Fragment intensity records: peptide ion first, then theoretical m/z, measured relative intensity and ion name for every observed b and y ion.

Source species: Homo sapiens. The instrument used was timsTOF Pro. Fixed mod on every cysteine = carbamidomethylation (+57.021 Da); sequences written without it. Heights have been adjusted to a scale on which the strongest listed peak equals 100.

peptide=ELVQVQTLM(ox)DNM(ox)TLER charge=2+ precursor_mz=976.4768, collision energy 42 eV
'304.162','63.5' <y2>
'342.202','100.0' <b3>
'417.246','49.4' <y3>
'470.261','58.8' <b4>
'518.293','52.9' <y4>
'569.329','67.0' <b5>
'665.329','35.3' <y5>
'697.388','69.4' <b6>
'779.372','55.3' <y6>
'798.436','24.7' <b7>
'894.399','50.6' <y7>
'911.520','56.5' <b8>
'1041.434','12.9' <y8>
'1058.555','100.0' <b9>
'1154.518','11.8' <y9>
'1255.566','18.8' <y10>
'1383.624','29.4' <y11>

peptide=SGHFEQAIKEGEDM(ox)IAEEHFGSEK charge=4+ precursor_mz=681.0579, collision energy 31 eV
'276.155','23.4' <y2>
'282.120','37.9' <b3>
'284.142','61.3' <y5(2+)>
'352.672','58.1' <y6(2+)>
'379.167','32.3' <b7(2+)>
'417.193','100.0' <y7(2+)>
'420.209','41.1' <y4>
'429.188','18.5' <b4>
'481.714','87.9' <y8(2+)>
'499.756','58.1' <b9(2+)>
'517.233','60.5' <y9(2+)>
'558.231','53.2' <b5>
'564.278','25.8' <b10(2+)>
'567.277','37.9' <y5>
'573.775','93.6' <y10(2+)>
'647.293','46.8' <y11(2+)>
'657.310','77.4' <b12(2+)>
'686.289','49.2' <b6>
'704.336','49.2' <y6>
'704.806','45.2' <y12(2+)>
'714.823','75.8' <b13(2+)>
'757.326','63.7' <b7>
'769.327','36.3' <y13(2+)>
'788.341','75.0' <b14(2+)>
'797.838','33.1' <y14(2+)>
'833.379','35.5' <y7>
'844.883','33.1' <b15(2+)>
'870.410','53.2' <b8>
'926.407','98.4' <y16(2+)>
'944.923','57.3' <b17(2+)>
'962.421','51.6' <y8>
'982.949','72.6' <y17(2+)>
'1033.458','48.4' <y9>
'1082.497','46.8' <y19(2+)>
'1146.543','32.3' <y10>

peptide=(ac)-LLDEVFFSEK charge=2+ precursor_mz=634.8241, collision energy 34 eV
'269.186','62.8' <b2>
'276.155','14.2' <y2>
'363.187','100.0' <y3>
'384.213','46.7' <b3>
'510.256','61.7' <y4>
'513.255','66.1' <b4>
'612.324','23.7' <b5>
'657.324','63.1' <y5>
'756.393','57.3' <y6>
'759.392','20.8' <b6>
'885.435','31.0' <y7>
'906.461','13.1' <b7>
'993.493','17.9' <b8>
'1000.462','62.4' <y8>
'1113.546','23.7' <y9>

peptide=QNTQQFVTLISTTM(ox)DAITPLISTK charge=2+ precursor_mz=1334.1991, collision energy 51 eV
'335.193','72.7' <y3>
'344.156','50.8' <b3>
'448.277','32.8' <y4>
'472.215','35.2' <b4>
'600.274','18.8' <b5>
'658.413','100.0' <y6>
'747.342','50.8' <b6>
'759.461','61.7' <y7>
'846.410','42.2' <b7>
'872.545','64.1' <y8>
'947.458','35.9' <b8>
'1060.542','35.2' <b9>
'1173.626','42.2' <b10>
'1205.645','47.7' <y11>
'1260.658','35.2' <b11>
'1306.692','32.8' <y12>
'1607.856','20.3' <y15>

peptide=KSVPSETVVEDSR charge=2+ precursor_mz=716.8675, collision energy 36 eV
'262.151','51.8' <y2>
'315.203','28.9' <b3>
'506.221','30.1' <y4>
'628.330','100.0' <b6>
'805.405','83.2' <y7>
'934.448','56.6' <y8>
'1021.480','68.7' <y9>
'1118.532','12.0' <y10>
'1171.584','43.4' <b11>

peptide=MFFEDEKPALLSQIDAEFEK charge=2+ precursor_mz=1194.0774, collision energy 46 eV
'276.155','23.3' <y2>
'423.224','11.1' <y3>
'426.185','82.2' <b3>
'623.304','41.1' <y5>
'670.254','52.2' <b5>
'738.330','100.0' <y6>
'799.297','32.2' <b6>
'927.392','24.4' <b7>
'1588.858','54.4' <y14>

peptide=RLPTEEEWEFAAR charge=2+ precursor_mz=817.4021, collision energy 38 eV
'270.192','67.6' <b2>
'317.193','38.0' <y3>
'464.262','48.1' <y4>
'468.293','48.1' <b4>
'593.304','34.3' <y5>
'597.336','26.9' <b5>
'779.383','100.0' <y6>
'855.421','20.4' <b7>
'908.426','42.6' <y7>
'1037.469','9.3' <y8>
'1166.511','22.2' <y9>
'1170.543','66.7' <b9>
'1388.648','25.9' <b11>
'1459.685','9.3' <b12>

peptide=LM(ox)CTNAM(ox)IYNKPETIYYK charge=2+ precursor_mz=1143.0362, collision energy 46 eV
'310.176','25.0' <y2>
'473.239','65.2' <y3>
'586.324','48.9' <y4>
'636.248','100.0' <b5>
'687.371','46.7' <y5>
'707.285','46.7' <b6>
'854.320','22.8' <b7>
'913.467','35.9' <y7>
'1041.562','60.9' <y8>
'1155.604','30.4' <y9>
'1318.668','21.7' <y10>
'1372.606','29.3' <b11>

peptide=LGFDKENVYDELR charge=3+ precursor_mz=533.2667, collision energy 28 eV
'288.203','47.7' <y2>
'348.172','58.9' <y5(2+)>
'417.246','30.5' <y3>
'532.273','89.4' <y4>
'561.303','30.5' <b5>
'583.296','33.8' <y9(2+)>
'640.810','33.8' <y10(2+)>
'690.346','62.3' <b6>
'695.336','100.0' <y5>
'712.341','31.1' <b12(2+)>
'714.344','29.2' <y11(2+)>
'742.854','76.8' <y12(2+)>
'794.404','19.9' <y6>
'804.389','53.7' <b7>
'903.457','29.8' <b8>
'908.447','37.1' <y7>
'1037.490','45.0' <y8>
'1165.585','33.8' <y9>
'1280.612','7.3' <y10>
'1310.590','6.6' <b11>

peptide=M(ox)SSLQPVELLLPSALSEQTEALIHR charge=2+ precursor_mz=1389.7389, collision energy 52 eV
'312.178','89.7' <y2>
'538.346','42.3' <y4>
'563.249','84.6' <b5>
'839.473','34.6' <y7>
'888.413','57.7' <b8>
'967.532','69.2' <y8>
'1114.581','12.8' <b10>
'1227.665','30.8' <b11>
'1551.812','56.4' <y14>
'1664.897','100.0' <y15>

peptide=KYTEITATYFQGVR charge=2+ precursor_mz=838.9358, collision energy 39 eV
'292.166','22.1' <b2>
'331.209','45.1' <y3>
'393.213','31.2' <b3>
'459.267','46.7' <y4>
'522.256','42.6' <b4>
'606.336','51.7' <y5>
'635.340','56.5' <b5>
'736.388','37.7' <b6>
'769.399','69.7' <y6>
'807.425','32.8' <b7>
'870.447','100.0' <y7>
'908.472','34.4' <b8>
'941.484','91.8' <y8>
'1042.532','91.8' <y9>
'1155.616','76.2' <y10>
'1284.658','8.2' <y11>
'1385.706','19.7' <y12>
'1502.753','8.2' <b13>
'1548.769','20.5' <y13>

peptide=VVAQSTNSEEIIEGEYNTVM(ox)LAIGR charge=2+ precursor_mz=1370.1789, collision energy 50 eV
'232.140','62.5' <y2>
'270.181','83.0' <b3>
'345.224','81.8' <y3>
'398.240','39.8' <b4>
'416.262','65.9' <y4>
'485.272','71.6' <b5>
'529.346','45.5' <y5>
'676.381','89.8' <y6>
'700.362','76.1' <b7>
'775.449','12.5' <y7>
'876.497','22.7' <y8>
'990.540','100.0' <y9>
'1045.480','50.0' <b10>
'1271.648','25.0' <b12>
'1282.646','29.5' <y11>
'1339.667','13.6' <y12>
'1400.690','30.7' <b13>

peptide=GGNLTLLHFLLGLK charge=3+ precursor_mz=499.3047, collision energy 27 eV
'317.218','86.3' <y3>
'414.261','96.1' <y7(2+)>
'430.302','52.0' <y4>
'470.803','43.1' <y8(2+)>
'527.345','59.8' <y9(2+)>
'543.386','21.6' <y5>
'556.309','63.7' <b6>
'577.868','77.4' <y10(2+)>
'634.410','75.5' <y11(2+)>
'690.455','52.0' <y6>
'827.514','100.0' <y7>
'940.598','24.5' <y8>
'1053.682','71.6' <y9>
'1154.730','30.4' <y10>